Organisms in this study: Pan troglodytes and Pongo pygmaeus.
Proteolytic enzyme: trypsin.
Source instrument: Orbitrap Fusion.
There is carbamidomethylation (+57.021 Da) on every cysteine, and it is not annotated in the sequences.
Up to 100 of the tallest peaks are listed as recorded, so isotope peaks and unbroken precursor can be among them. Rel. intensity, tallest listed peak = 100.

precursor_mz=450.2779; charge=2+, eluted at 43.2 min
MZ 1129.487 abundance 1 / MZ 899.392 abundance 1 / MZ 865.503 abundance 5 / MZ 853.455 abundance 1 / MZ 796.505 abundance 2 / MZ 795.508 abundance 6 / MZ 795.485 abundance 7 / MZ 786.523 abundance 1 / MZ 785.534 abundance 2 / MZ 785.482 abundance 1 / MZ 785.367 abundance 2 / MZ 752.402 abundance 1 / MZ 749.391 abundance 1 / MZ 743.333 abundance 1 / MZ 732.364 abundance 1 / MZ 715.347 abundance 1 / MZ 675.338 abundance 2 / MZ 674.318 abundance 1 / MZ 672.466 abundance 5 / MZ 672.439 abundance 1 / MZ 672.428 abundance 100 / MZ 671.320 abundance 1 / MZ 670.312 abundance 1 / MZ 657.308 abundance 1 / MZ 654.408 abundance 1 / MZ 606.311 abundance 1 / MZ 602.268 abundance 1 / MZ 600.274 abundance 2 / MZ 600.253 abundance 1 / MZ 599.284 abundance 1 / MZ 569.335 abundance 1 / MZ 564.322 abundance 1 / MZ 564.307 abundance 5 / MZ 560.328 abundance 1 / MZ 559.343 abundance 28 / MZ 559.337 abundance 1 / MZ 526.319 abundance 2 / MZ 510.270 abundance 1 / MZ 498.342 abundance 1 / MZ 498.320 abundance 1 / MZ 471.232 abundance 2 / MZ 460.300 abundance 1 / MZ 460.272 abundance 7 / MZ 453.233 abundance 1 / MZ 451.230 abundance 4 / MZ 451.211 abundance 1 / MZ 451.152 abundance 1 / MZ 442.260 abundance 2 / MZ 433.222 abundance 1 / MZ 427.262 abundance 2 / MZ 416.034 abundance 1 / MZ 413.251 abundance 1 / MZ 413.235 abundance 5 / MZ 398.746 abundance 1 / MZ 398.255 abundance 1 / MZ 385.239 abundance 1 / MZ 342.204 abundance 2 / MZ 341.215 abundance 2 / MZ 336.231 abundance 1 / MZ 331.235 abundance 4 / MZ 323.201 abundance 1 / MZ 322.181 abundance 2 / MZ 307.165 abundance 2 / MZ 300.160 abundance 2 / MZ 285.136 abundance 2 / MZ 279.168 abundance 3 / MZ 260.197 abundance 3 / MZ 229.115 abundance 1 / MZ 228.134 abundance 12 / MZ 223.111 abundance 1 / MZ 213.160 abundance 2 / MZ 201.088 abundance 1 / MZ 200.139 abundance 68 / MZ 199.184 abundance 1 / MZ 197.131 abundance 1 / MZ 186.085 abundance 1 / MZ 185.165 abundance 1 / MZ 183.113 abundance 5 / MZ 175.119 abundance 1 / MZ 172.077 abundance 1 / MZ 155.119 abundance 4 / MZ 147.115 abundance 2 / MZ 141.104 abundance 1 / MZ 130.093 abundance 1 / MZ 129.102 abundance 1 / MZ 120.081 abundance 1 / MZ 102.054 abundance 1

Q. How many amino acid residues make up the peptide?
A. A total of 8 residues.

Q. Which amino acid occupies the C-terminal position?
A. Lysine (K).

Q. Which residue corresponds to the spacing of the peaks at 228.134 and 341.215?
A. Peak-to-peak difference 113.081; matches leucine or isoleucine (L/I), residue mass 113.084.

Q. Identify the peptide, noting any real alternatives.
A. NIIVEALK (prob. 99%)

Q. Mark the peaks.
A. 102.054 -> imm E | 129.102 -> y1-H2O | 147.115 -> y1 | 185.165 -> int. IV-CO | 200.139 -> a2 | 201.088 -> int. EA | 213.160 -> int. IV | 228.134 -> b2 | 260.197 -> y2 | 331.235 -> y3 | 341.215 -> b3 | 342.204 -> int. IVE | 442.260 -> y4-H2O | 460.272 -> y4 | 559.343 -> y5 | 569.335 -> b5 | 654.408 -> y6-H2O | 672.428 -> y6

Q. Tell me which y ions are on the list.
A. y1, y2, y3, y4, y5 and y6.

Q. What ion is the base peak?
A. m/z 672.428, ion y6, the last 6 residues (IVEALK), charge 1+.